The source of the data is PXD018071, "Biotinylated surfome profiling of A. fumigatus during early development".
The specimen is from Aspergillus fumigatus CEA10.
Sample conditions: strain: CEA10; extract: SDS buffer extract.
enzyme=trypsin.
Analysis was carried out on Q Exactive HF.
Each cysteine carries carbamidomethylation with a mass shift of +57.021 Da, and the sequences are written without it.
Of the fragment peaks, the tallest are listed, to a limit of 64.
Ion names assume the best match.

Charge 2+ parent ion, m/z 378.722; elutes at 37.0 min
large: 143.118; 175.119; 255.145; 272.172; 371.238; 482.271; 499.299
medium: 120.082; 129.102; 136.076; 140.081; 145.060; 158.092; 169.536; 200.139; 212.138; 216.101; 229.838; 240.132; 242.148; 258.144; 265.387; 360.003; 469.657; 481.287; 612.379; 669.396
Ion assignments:
y1 +R 175.119
y2 +P 272.172
y3 +V 371.238
y4 +Q 499.299
y5 +I 612.379
y6 +G 669.396
b2 +SG 145.060
b3 +I 258.144
y1-NH3 158.092
y2-NH3 255.145
y4-H2O 481.287
y4-NH3 482.271
b3-H2O 240.132
internal IQ 242.148
First choice: SGIQVPR
Probability: 99%
Modifications: none | Explained intensity: 74% | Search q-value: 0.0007 | From protein: Extensin (KXV57_005728, A0A8H4IBQ7) | Location: 1020-1026 | Observed mass: 755.429 Da | Order not fixed by the main ion series: none